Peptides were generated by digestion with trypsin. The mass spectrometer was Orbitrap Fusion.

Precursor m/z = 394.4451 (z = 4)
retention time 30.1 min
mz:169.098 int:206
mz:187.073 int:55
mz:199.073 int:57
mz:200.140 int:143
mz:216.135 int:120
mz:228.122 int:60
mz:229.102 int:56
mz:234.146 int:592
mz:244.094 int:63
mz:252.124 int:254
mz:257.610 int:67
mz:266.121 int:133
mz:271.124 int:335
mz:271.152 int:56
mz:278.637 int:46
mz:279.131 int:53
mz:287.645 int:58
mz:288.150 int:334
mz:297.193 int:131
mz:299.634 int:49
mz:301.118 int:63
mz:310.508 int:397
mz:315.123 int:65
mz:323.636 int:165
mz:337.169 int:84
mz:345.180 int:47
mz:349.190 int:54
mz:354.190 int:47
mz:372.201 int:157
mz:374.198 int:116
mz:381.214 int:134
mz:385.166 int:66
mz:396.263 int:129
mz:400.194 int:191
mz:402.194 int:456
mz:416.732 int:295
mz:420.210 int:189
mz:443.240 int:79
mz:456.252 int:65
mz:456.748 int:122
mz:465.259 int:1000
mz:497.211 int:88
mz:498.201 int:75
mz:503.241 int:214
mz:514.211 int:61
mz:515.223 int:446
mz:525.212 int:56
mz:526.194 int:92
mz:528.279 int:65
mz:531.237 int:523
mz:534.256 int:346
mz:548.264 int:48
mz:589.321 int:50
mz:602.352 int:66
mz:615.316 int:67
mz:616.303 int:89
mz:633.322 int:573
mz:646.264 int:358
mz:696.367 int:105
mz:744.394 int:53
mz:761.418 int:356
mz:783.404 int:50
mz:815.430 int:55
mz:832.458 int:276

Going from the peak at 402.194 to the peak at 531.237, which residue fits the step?
The peaks are 129.043 apart, matching glutamate (E) with residue mass 129.043.

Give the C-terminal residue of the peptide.
Lysine, written K.

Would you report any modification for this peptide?
Negative.

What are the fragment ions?
y(2)+ (234.146) | y(4)+ (420.210) | y(5)+ (534.256) | y(6)+ (633.322) | y(7)+ (761.418) | y(7)++ (381.214) | y(8)+ (832.458) | y(8)++ (416.732) | y(9)++ (465.259) | y(9)+++ (310.508) | b(2)+ (288.150) | b(3)+ (402.194) | b(4)+ (531.237) | b(4)++ (266.121) | b(5)+ (646.264) | b(5)++ (323.636) | y(2)-H2O+ (216.135) | y(3)-H2O+ (345.180) | y(6)-H2O+ (615.316) | y(7)-NH3+ (744.394) | y(8)-NH3+ (815.430) | y(9)-H2O++ (456.252) | y(9)-NH3++ (456.748) | b(2)-NH3+ (271.124) | b(3)-NH3+ (385.166) | b(4)-NH3+ (514.211) | b(4)-NH3++ (257.610) | b(5)-NH3++ (315.123) | a(3)+ (374.198) | a(4)+ (503.241) | int. PA (169.098) | int. GE (187.073) | int. AK (200.140) | int. NE (244.094) | int. RN (271.152) | int. PAK (297.193) | int. NGE (301.118) | int. PAKV (396.263) | int. RNE (400.194) | int. RNED (515.223)

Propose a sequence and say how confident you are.
MRNEDPAKVNGESK (firm, 99%)

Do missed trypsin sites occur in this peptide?
2: after R2 and K8.